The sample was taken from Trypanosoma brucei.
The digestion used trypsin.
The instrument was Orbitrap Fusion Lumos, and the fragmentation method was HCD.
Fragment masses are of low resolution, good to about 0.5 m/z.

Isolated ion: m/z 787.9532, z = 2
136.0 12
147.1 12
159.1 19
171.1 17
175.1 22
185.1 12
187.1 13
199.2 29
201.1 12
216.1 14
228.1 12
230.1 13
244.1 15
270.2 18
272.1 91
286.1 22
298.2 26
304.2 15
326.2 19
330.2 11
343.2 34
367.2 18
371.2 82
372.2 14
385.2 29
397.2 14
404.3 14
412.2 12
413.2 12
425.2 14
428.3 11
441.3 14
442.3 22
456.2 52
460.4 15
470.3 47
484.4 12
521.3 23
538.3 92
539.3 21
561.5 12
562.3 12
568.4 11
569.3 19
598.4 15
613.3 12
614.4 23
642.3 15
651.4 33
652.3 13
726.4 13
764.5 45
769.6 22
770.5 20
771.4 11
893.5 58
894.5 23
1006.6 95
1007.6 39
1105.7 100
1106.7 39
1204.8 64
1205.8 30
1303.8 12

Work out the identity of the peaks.
y1 (175.1), a3 (244.1), b3 (272.1), y2 (304.2), a4 (343.2), b4 (371.2), b4 M+1 (372.2), y3 (441.3), a5 (442.3), b5 (470.3), y4-NH3 (521.3), y4 (538.3), y4 M+1 (539.3), b6 (569.3), y5 (651.4), y5 M+1 (652.3), y6 (764.5), y7 (893.5), y7 M+1 (894.5), y8 (1006.6), y8 M+1 (1007.6), y9 (1105.7), y9 M+1 (1106.7), y10 (1204.8), y10 M+1 (1205.8), y11 (1303.8)

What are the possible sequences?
{"GDVVVVLELLPHER": "confident"}

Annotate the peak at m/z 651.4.
The m/z 651.4 peak is y5, meaning the last 5 residues (LPHER), charge 1+.

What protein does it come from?
Chaperone protein DNAJ, putative (Tb11.01.6780, Q381S2), residues 210 to 223.

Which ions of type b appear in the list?
b3, b4, b5 and b6.